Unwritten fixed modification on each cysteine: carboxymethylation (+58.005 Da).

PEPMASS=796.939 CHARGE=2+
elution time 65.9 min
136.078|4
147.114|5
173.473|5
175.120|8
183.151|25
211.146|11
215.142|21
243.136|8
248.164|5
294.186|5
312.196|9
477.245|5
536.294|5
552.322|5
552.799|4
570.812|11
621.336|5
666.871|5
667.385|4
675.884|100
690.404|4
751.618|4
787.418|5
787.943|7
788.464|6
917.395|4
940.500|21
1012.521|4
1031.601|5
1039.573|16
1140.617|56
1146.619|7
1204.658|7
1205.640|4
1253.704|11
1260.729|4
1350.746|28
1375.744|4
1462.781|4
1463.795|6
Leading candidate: EIPITVYRPM(+31.99)ITK
Confidence: 85%
PTMs: dioxidation on M10 | Formula: C72H121N17O21S | Share of listed intensity explained: 76% | Bond coverage: 8 of 12 | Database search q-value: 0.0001 | Residues the ladder does not order: E1-I2, Y7-R8, P9-I11
What each peak is: 675.884: y11²⁺; 1140.617: y9; 1350.746: y11; 183.151: internal IP-CO; 940.500: y7; 215.142: a2; 1039.573: y8; 211.146: internal IP; 570.812: y9²⁺; 1253.704: y10; 312.196: a3; 243.136: b2; 787.943: parent-H2O²⁺; 147.114: y1; 248.164: y2; 666.871: y11-H2O²⁺; 621.336: y5; 136.078: Y immonium

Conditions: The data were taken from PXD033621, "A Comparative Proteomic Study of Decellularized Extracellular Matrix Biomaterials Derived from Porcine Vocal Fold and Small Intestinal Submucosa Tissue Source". The sample under study is from Sus scrofa. Cleavage enzyme: trypsin. Run on Orbitrap Fusion.